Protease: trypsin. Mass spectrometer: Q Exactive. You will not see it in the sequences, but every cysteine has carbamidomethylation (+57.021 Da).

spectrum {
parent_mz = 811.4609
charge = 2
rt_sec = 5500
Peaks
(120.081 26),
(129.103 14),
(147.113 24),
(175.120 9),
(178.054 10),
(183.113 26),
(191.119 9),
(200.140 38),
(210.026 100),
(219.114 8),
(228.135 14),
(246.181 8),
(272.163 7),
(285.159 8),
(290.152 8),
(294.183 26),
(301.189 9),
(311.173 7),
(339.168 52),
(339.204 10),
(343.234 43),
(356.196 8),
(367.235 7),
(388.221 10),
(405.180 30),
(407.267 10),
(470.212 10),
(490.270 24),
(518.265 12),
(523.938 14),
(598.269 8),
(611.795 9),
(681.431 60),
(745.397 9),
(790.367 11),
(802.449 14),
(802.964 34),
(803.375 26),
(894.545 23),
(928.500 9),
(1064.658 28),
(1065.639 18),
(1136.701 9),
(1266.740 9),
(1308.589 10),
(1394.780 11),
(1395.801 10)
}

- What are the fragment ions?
  * 147.113 = y1 +K
* 246.181 = y2 +V
* 343.234 = y3 +P
* 681.431 = y6 +PLQ
* 894.545 = y8 +NV
* 1064.658 = y10 +GI
* 1266.740 = y12 +MA
* 1394.780 = y14 +GA
* 228.135 = b2 +QV
* 285.159 = b3 +G
* 356.196 = b4 +A
* 129.103 = y1-H2O
* 339.168 = b4-NH3
* 470.212 = b5-NH3
* 598.269 = b7-NH3
* 200.140 = a2
* 802.449 = precursor-H2O^2
* 311.173 = int(NVP)
* 339.204 = int(PLQ)

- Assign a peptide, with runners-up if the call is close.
  QVGAMAGINVPLQPVK, probability 99%

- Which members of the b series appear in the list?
  b2, b3 and b4.

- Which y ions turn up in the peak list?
  y1, y2, y3, y6, y8, y10, y12 and y14.

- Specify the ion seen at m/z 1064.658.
  The peak at m/z 1064.658 comes from y10, that is, the last 10 residues (GINVPLQPVK), charge 1+.